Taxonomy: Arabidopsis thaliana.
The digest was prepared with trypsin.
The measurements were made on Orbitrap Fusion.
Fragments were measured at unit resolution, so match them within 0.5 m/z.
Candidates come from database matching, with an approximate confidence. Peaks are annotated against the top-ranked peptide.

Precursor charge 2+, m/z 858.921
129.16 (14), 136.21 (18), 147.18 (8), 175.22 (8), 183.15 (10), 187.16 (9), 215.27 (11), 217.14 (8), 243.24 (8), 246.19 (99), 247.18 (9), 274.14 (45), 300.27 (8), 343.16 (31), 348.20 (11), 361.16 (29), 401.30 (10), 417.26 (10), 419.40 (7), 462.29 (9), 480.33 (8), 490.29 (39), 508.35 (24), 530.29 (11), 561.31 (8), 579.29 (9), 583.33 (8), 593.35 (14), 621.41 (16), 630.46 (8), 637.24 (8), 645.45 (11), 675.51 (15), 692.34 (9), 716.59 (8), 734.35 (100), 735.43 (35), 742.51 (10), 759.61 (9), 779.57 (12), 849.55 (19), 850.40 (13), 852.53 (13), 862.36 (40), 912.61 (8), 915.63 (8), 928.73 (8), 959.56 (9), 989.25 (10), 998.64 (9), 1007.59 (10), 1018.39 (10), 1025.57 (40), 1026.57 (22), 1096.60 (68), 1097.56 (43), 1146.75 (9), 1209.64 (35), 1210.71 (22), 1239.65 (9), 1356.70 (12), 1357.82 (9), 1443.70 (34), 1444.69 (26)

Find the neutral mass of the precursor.
Taking the proton mass 1.00728 off the m/z and then multiplying by 2 gives 1715.827 Da.

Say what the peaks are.
136.21: Imm-Y
187.16: y2-18
246.19: a2
274.14: b2
343.16: b3-18
361.16: b3
480.33: a4
490.29: b4-18
508.35: b4
593.35: a5
621.41: b5
637.24: y6
692.34: b6
734.35: y7
735.43: y7 13C
862.36: y8
1025.57: y9
1026.57: y9 13C
1096.60: y10
1097.56: y10 13C
1209.64: y11
1210.71: y11 13C
1356.70: y12
1357.82: y12 13C
1443.70: y13
1444.69: y13 13C

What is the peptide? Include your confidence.
1) C[Carbamidomethyl]ISFIAYKPPSFTDA (very high, 99%)

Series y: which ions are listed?
y6, y7, y8, y9, y10, y11, y12 and y13.

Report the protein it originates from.
Ribulose bisphosphate carboxylase small subunit 1B, chloroplastic (RBCS-1B, P10796), residues 167 to 181; the same sequence is also encoded elsewhere (other genes: 1).

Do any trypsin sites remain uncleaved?
It has none.

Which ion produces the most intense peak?
Ion y7 is the peak at m/z 734.35: the last 7 residues (PPSFTDA), charge 1+.